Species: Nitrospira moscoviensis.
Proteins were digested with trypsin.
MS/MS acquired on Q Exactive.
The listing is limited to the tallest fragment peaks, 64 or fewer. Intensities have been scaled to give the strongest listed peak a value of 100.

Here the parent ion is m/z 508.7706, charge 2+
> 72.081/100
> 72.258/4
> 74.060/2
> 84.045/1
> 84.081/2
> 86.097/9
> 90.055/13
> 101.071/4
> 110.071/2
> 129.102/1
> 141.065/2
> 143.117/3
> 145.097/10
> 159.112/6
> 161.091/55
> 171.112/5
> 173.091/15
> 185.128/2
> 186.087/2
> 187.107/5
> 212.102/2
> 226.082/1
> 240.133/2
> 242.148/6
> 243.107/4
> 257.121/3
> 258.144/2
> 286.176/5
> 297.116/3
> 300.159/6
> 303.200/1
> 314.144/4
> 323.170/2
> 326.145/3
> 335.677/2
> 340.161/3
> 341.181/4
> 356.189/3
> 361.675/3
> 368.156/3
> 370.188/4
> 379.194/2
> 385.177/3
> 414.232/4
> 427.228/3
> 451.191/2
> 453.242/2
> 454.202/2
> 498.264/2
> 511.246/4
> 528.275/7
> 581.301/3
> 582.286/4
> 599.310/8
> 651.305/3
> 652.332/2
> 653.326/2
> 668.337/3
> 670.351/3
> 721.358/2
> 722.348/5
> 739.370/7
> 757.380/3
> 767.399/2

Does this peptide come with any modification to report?
No, none.

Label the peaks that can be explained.
  90.06 y1 +A
  161.09 y2 +A
  173.09 b2 +TA
  286.18 b3 +L
  414.23 b4 +Q
  528.28 b5 +N
  599.31 b6 +A
  670.35 b7 +A
  757.38 b8 +S
  242.15 y3-H2O
  511.25 b5-NH3
  581.30 b6-H2O
  582.29 b6-NH3
  652.33 b7-H2O
  653.33 b7-NH3
  739.37 b8-H2O
  74.06 a1
  145.10 a2
  143.12 internal VA-CO
  159.11 internal SV-CO
  171.11 internal VA
  185.13 internal AL
  186.09 internal NA
  187.11 internal SV
  240.13 internal ASV-H2O
  243.11 internal QN
  257.12 internal NAA
  258.14 internal ASV
  314.14 internal QNA
  356.19 internal LQN
  427.23 internal ALQN
  72.08 immonium V
  84.05 immonium Q-NH3
  86.10 immonium L/I
  101.07 immonium Q

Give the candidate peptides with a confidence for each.
TALQNAASVAA (near certain)

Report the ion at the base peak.
m/z 72.081, ion immonium V, the immonium ion of valine.